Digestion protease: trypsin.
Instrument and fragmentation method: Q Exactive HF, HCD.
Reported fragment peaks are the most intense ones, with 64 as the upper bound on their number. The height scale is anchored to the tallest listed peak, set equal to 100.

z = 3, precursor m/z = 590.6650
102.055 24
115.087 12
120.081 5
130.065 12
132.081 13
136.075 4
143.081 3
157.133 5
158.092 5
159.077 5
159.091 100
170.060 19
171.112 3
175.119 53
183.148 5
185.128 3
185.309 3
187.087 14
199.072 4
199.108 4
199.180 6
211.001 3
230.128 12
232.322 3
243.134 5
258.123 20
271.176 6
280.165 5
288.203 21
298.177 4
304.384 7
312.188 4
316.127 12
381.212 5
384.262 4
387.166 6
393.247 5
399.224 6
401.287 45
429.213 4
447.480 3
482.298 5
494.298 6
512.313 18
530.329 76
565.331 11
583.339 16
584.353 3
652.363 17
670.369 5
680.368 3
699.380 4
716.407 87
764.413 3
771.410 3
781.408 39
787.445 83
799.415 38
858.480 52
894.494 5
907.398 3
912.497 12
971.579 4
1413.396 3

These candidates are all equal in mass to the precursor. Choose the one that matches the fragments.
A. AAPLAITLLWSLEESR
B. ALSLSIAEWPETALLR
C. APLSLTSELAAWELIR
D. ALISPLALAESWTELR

APLSLTSELAAWELIR, choice C. Matched b and y ion counts: 2 for A, 4 for B, 13 for C and 4 for D.

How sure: 98%
Peaks accounted for: 102.055 is Imm-E, 115.087 is AA-CO internal, 143.081 is AA internal, 157.133 is LA-CO internal, 158.092 is y1-NH3, 159.091 is Imm-W, 175.119 is y1, 185.128 is LA internal, 230.128 is AW-CO internal, 243.134 is EL internal, 258.123 is AW internal, 271.176 is y2-NH3, 280.165 is PLS-H2O internal, 288.203 is y2, 298.177 is PLS internal, 316.127 is WE internal, 384.262 is y3-NH3, 387.166 is AWE internal, 401.287 is y3, 429.213 is WEL internal, 482.298 is b5, 512.313 is y4-H2O, 530.329 is y4, 565.331 is b6-H2O, 583.339 is b6, 652.363 is b7-H2O, 670.369 is b7, 699.380 is y5-NH3, 716.407 is y5, 781.408 is b8-H2O, 787.445 is y6, 799.415 is b8, 858.480 is y7, 894.494 is b9-H2O, 912.497 is b9, 971.579 is y8